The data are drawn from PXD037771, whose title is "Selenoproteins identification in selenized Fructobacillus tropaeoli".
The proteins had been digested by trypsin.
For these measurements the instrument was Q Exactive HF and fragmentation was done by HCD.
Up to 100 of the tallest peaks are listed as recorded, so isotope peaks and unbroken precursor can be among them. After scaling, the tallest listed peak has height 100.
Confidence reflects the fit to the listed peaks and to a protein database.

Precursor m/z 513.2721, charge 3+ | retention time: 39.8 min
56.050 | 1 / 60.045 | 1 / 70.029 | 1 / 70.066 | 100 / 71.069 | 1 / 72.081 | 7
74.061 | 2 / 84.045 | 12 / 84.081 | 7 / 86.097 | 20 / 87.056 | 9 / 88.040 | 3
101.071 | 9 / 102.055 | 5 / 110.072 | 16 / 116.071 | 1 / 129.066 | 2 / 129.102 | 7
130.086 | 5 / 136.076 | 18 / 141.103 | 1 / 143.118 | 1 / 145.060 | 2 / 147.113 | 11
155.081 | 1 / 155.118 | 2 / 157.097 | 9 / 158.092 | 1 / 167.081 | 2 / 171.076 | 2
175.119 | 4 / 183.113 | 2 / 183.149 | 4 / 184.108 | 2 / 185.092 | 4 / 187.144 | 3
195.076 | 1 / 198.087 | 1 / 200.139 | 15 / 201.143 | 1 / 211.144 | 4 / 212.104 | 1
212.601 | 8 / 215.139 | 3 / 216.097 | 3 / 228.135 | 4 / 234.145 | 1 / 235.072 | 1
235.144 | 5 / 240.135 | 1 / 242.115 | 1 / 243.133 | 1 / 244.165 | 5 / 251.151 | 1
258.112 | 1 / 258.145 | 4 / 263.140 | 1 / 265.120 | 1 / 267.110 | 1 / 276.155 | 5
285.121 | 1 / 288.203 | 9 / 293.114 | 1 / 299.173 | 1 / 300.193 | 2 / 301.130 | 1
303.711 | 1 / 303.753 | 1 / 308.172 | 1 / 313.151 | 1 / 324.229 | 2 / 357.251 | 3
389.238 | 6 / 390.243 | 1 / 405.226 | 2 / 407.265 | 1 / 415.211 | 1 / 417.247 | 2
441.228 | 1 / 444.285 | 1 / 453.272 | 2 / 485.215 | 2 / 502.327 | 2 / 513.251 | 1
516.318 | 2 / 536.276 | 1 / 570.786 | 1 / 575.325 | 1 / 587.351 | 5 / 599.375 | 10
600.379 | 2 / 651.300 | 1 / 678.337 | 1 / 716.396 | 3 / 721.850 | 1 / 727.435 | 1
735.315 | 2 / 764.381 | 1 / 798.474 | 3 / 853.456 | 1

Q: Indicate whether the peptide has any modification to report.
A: No.

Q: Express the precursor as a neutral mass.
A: The calculation (m/z − 1.00728) × 3 returns 1536.794 Da.

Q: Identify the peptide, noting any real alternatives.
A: NPGIHYEQPLLEK
Conf.: 99%

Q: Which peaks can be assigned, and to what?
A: 70.066 -> Imm-P | 86.097 -> Imm-L/I | 136.076 -> Imm-Y | 110.072 -> Imm-H | 84.045 -> Imm-E-H2O | 147.113 -> y1 | 599.375 -> y5 | 101.071 -> Imm-Q | 87.056 -> a1 | 129.102 -> y1-H2O | 84.081 -> Imm-K-NH3 | 389.238 -> y3 | 130.086 -> y1-NH3 | 276.155 -> y2 | 102.055 -> Imm-E | 211.144 -> int(PL) | 183.149 -> int(PL-CO) | 258.145 -> y2-H2O | 215.139 -> int(LE-CO) | 600.379 -> y5 iso1 | 405.226 -> int(PGIH) | 453.272 -> int(PLLE) | 184.108 -> a2 | 502.327 -> y4 | 324.229 -> int(PLL) | 74.061 -> y1++ | 300.193 -> y5++ | 390.243 -> y3 iso1 | 293.114 -> int(YE) | 212.104 -> b2 | 265.120 -> int(YE-CO) | 71.069 -> Imm-P iso1 | 727.435 -> y6 | 195.076 -> b2-NH3 | 243.133 -> int(LE) | 308.172 -> int(GIH) | 301.130 -> int(HY) | 155.081 -> int(PG) | 251.151 -> int(IH)

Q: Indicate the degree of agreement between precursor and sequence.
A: By calculation the m/z is 513.2718, which means an error of +0.5 ppm.

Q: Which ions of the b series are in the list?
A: b2.

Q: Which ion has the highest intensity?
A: The peak at m/z 70.066 is Imm-P: the immonium ion of proline.

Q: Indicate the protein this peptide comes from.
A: UDP-N-acetylmuramoylalanine--D-glutamate ligase (murD, A0ABM9MP43), residues 77 to 89.